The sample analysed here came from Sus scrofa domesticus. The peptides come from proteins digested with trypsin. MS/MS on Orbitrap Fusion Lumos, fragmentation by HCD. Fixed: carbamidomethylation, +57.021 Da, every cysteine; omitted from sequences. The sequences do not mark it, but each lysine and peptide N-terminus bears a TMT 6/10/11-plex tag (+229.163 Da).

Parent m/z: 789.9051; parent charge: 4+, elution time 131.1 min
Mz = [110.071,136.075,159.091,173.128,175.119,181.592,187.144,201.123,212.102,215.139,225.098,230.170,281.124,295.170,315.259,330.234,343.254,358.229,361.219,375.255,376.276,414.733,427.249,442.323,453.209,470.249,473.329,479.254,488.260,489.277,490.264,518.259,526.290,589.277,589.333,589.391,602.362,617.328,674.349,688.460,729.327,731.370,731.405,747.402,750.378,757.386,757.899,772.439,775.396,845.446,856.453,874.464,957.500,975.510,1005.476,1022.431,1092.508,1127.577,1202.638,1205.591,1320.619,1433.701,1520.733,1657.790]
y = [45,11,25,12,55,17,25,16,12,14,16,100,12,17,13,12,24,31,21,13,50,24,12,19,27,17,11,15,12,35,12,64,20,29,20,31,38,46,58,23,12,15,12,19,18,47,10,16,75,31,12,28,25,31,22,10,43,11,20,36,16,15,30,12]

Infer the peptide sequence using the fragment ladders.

Taking the precursor at m/z 789.9051 with its charge of 4+, we get a neutral mass of 3155.591 Da.

y-ion series, C-terminus onward, starting at 19.018 (water plus a proton):
y1 175.119: +156.101 = R
y3 361.219: +186.100 = tentatively S + V, order unknown
y4 489.277: +128.058 = Q
y5 602.362: +113.085 = L/I
y6 731.405: +129.043 = E
y7 845.446: +114.041 = N
y8 1005.476: +160.030 = C(+57.02)
y9 1092.508: +87.032 = S
y10 1205.591: +113.083 = L/I
y11 1320.619: +115.028 = D
y12 1433.701: +113.082 = L/I
y13 1520.733: +87.032 = S
y14 1657.790: +137.057 = H
From the last y ion up to MH+: 1498.81 = a stretch that the mass alone does not identify

b-ion series, N-terminus onward, starting at 1.007 (a proton):
b1 358.229: +357.222 = Q with the terminal +229.16
b2 518.259: +160.030 = C(+57.02)
b3 617.328: +99.069 = V
b4 674.349: +57.021 = G
b5 775.396: +101.047 = T
b6 874.464: +99.068 = V
b7 975.510: +101.046 = T
b9 1202.638: +227.128 = tentatively A + R, or L/I + N, or Q + V, order unknown

b 1202.638 plus y 1657.790 differs from the neutral mass plus two protons by 297.18 = a stretch that the mass alone does not identify

These singly charged ions give only part of the sequence: QCVGTVT[227.128][297.18]HSLDLSCNELQ[186.100]R. L stands for leucine or isoleucine, which have the same mass.

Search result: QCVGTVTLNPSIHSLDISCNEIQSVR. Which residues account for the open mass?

LN weighs 227.127, for the gap of 227.128.
PSI weighs 297.169, for the gap of 297.18.
SV weighs 186.100, for the gap of 186.100.
Total: 3155.591 Da calculated, 3155.591 Da from the precursor.

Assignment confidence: secure, 99%
Annotation: tag ion (230.17), b5+ (775.40), b2+ (518.26), b4+ (674.35), y1+ (175.12), b5-H2O+ (757.39), b3+ (617.33), imm(H) (110.07), y9+ (1092.51), y5+ (602.36), y10+ (1205.59), y4+ (489.28), y7+ (845.45), b7+ (975.51), b1+ (358.23), y13+ (1520.73), b6+ (874.46), int. HSLD (453.21), int. TL-CO (187.14), b7-H2O+ (957.50), y8+ (1005.48), y3+ (361.22), a3+ (589.33), b9+ (1202.64), a5+ (747.40), int. TV (201.12), int. HS (225.10), y11+ (1320.62), y12+ (1433.70), int. TL (215.14), int. NP (212.10), a1+ (330.23), a2+ (490.26), y6+ (731.41), y14+ (1657.79), int. TV-CO (173.13), b6-H2O+ (856.45)